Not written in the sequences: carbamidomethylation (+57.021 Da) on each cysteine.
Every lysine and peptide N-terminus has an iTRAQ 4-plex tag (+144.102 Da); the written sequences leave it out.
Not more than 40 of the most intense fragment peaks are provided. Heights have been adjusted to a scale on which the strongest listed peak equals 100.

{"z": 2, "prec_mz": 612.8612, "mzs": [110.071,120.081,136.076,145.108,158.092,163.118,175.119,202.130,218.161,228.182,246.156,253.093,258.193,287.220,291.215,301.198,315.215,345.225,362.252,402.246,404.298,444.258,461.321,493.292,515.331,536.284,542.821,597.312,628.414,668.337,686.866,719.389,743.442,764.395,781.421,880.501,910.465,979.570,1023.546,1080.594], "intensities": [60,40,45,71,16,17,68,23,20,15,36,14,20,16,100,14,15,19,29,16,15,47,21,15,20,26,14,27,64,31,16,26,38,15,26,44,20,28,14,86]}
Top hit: TVHDLIGGLR
Reliability: 0.99
Modifications: only the fixed ones
Formula: C51[13C]3H93N16[15N]O15
Theoretical neutral mass: 1223.7108 Da
Precursor error: -2.4 ppm
From protein: Profilin-3 (Pfn3, Q9DAD6)
Protein positions: 124-133
Organism: Mus musculus
Neutral mass: 1223.708 Da
Stretches of unproven order: G8-L9
Peaks accounted for: {"imm. H": 110.071, "intact tag": 145.108, "y1-NH3": 158.092, "y1": 175.119, "a1": 218.161, "b1": 246.156, "b2": 345.225, "y4": 402.246, "y5": 515.331, "b4": 597.312, "y6": 628.414, "y7": 743.442, "b7": 880.501, "y9": 979.570}

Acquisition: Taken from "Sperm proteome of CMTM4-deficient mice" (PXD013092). Sampled organism(s): Mus musculus. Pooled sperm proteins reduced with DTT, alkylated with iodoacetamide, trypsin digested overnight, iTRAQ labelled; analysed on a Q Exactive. Experimental condition: material: sperm; itraq mix: Cmtm4 knockout and wild type. The protein sample was treated with trypsin for digestion. The instrument in this experiment was Q Exactive.